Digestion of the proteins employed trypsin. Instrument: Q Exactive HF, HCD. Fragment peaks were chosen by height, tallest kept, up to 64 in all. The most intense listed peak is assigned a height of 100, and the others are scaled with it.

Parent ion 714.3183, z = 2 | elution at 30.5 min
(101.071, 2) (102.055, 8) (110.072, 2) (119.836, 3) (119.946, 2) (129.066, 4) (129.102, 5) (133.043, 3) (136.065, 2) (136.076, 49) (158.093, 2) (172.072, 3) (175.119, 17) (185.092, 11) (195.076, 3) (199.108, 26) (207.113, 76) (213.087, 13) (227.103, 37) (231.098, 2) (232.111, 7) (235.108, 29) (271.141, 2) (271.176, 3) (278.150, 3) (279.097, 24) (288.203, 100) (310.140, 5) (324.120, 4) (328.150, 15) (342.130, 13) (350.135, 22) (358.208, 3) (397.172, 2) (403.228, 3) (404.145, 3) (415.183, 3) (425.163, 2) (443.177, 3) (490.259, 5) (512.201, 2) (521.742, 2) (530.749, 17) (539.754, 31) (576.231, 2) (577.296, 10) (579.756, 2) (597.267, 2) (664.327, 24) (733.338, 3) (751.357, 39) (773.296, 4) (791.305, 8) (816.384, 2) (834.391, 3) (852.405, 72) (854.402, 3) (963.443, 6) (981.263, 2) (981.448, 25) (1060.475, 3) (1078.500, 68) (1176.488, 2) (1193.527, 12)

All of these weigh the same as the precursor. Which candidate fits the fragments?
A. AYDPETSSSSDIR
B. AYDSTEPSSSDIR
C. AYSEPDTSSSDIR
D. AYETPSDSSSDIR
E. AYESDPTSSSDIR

A
How many b and y ions does each candidate match? 16 for A, 12 for B, 9 for C, 10 for D and 9 for E.

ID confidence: 99%
Fragment matches: y1 = 175.119; y2 = 288.203; y3 = 403.228; y4 = 490.259; y5 = 577.296; y6 = 664.327; y7 = 751.357; y8 = 852.405; y9 = 981.448; y10 = 1078.500; y10^2+ = 539.754; y11 = 1193.527; y11^2+ = 597.267; b2 = 235.108; b3 = 350.135; b5 = 576.231; y1-NH3 = 158.093; y2-NH3 = 271.176; y8-H2O = 834.391; y9-H2O = 963.443; y10-H2O^2+ = 530.749; a2 = 207.113; internal DP-CO = 185.092; internal PE-CO = 199.108; internal DP = 213.087; internal PE = 227.103; internal ET = 231.098; internal YD = 279.097; internal PET-H2O = 310.140; internal DPE-H2O = 324.120; internal PET = 328.150; internal DPE = 342.130; internal PETS = 415.183; internal DPET = 443.177; Imm-E = 102.055; Imm-Y = 136.076